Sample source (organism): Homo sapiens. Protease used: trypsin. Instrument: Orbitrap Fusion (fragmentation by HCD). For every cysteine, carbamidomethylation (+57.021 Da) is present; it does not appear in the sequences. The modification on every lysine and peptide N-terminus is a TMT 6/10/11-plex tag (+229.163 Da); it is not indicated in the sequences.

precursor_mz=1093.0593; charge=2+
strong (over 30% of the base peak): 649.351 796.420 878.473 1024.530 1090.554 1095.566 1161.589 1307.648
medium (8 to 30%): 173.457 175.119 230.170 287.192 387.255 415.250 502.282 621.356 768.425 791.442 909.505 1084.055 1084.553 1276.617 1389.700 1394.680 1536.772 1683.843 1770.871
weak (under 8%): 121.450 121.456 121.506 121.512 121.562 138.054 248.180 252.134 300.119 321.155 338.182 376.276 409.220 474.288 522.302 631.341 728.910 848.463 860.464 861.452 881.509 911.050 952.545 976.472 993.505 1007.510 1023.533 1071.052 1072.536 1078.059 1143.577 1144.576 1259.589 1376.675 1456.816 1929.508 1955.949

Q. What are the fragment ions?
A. y1+ 175.119 | y2+ 338.182 | y3+ 409.220 | y4+ 522.302 | y7+ 791.442 | y8+ 878.473 | y9+ 993.505 | y10+ 1090.554 | y11+ 1161.589 | y12+ 1276.617 | y13+ 1389.700 | y14+ 1536.772 | y15+ 1683.843 | y16+ 1770.871 | b1+ 287.192 | b2+ 415.250 | b3+ 502.282 | b4+ 649.351 | b5+ 796.420 | b6+ 909.505 | b7+ 1024.530 | b8+ 1095.566 | b10+ 1307.648 | b11+ 1394.680 | y2-NH3+ 321.155 | y8-H2O+ 860.464 | y8-NH3+ 861.452 | y9-NH3+ 976.472 | y10-H2O+ 1072.536 | y11-H2O+ 1143.577 | y12-NH3+ 1259.589 | b4-H2O+ 631.341 | b7-NH3+ 1007.510 | b11-H2O+ 1376.675 | a2+ 387.255 | a3+ 474.288 | a4+ 621.356 | a5+ 768.425 | a6+ 881.509 | p-H2O++ 1084.055 | p-NH3++ 1084.553 | int(PDS) 300.119 | tag ion 230.170 | y11-H2O+ isotope 1144.576

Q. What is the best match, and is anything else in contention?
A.
#1 GQSFFIDAPDSPATLAYR (confidence 99%)

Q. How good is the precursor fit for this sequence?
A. The calculated value is m/z 1093.0600, and the resulting error is -0.6 ppm.

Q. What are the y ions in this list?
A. y1, y2, y3, y4, y7, y8, y9, y10, y11, y12, y13, y14, y15 and y16.

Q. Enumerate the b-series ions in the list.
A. b1, b2, b3, b4, b5, b6, b7, b8, b10 and b11.